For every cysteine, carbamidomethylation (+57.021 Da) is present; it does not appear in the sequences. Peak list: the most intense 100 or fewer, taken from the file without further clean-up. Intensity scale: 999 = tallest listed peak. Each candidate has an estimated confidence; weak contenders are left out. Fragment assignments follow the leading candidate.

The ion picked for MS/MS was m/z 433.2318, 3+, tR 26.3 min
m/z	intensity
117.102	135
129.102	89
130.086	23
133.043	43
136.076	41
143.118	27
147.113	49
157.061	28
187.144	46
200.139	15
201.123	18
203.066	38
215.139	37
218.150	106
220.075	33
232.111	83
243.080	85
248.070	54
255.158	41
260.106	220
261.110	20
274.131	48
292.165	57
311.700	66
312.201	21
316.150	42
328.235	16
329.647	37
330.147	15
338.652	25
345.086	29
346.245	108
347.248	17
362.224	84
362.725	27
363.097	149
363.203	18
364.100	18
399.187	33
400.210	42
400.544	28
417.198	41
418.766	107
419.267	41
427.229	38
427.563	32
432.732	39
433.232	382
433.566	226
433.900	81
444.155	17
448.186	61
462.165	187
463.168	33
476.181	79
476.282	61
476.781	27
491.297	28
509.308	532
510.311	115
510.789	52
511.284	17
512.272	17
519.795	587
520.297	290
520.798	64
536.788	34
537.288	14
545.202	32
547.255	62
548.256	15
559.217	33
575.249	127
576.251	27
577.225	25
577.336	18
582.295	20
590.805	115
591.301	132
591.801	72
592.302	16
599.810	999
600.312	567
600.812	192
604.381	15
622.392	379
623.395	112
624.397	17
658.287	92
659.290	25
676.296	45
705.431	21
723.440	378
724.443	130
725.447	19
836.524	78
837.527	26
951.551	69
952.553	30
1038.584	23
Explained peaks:
y1-H2O 129.102
y1-NH3 130.086
imm(C(cam)) 133.043
imm(Y) 136.076
y1 147.113
int. IT-CO 187.144
y2-H2O 200.139
y2-NH3 201.123
int. SD 203.066
int. IT 215.139
y2 218.150
int. CS-CO 220.075
a2 232.111
int. CS 248.070
y4 2+ 255.158
b2 260.106
b2 iso1 261.110
int. YK 292.165
y5 2+ 311.700
y5 2+ iso1 312.201
int. SDI 316.150
y3-H2O 328.235
int. CSD-H2O 345.086
y3 346.245
y3 iso1 347.248
y6 2+ 362.224
y6 2+ iso1 362.725
int. CSD 363.097
int. YKA 363.203
int. CSD iso1 364.100
y10 3+ 400.210
y10 3+ iso1 400.544
int. SDIT 417.198
y7 2+ 418.766
y7 2+ iso1 419.267
precursor-H2O 3+ 427.229
precursor-H2O 3+ iso1 427.563
precursor 3+ 433.232
precursor 3+ iso1 433.566
precursor 3+ iso2 433.900
b4-H2O 444.155
b4 462.165
b4 iso1 463.168
int. CSDI 476.181
y8 2+ 476.282
y8 2+ iso1 476.781
y4-H2O 491.297
y4 509.308
y4 iso1 510.311
y9-H2O 2+ 510.789
y9-NH3 2+ 511.284
y9 2+ 519.795
y9 2+ iso1 520.297
y9 2+ iso2 520.798
a5 547.255
a5 iso1 548.256
b5 575.249
b5 iso1 576.251
y10-H2O 2+ 590.805
y10-NH3 2+ 591.301
y10-NH3 2+ iso1 591.801
y10-NH3 2+ iso2 592.302
y10 2+ 599.810
y10 2+ iso1 600.312
y10 2+ iso2 600.812
y5 622.392
y5 iso1 623.395
y5 iso2 624.397
b6-H2O 658.287
b6-H2O iso1 659.290
b6 676.296
y6-H2O 705.431
y6 723.440
y6 iso1 724.443
y6 iso2 725.447
y7 836.524
y7 iso1 837.527
y8 951.551
y8 iso1 952.553
y9 1038.584
Best candidate: VCSDITLYKAK
How sure: secure
Runners-up: none
Modifications: only the fixed ones
Calculated mass: 1296.6748 Da
Precursor error: -0.9 ppm
Explained intensity: 92%
Cleavages seen: 10 of 10
Precursor neutral mass: 1296.674 Da
Order taken from the database: none

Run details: Recorded for this sample: run type: standard. Note that fragmentation was by HCD. These are synthetic peptides, not a digest.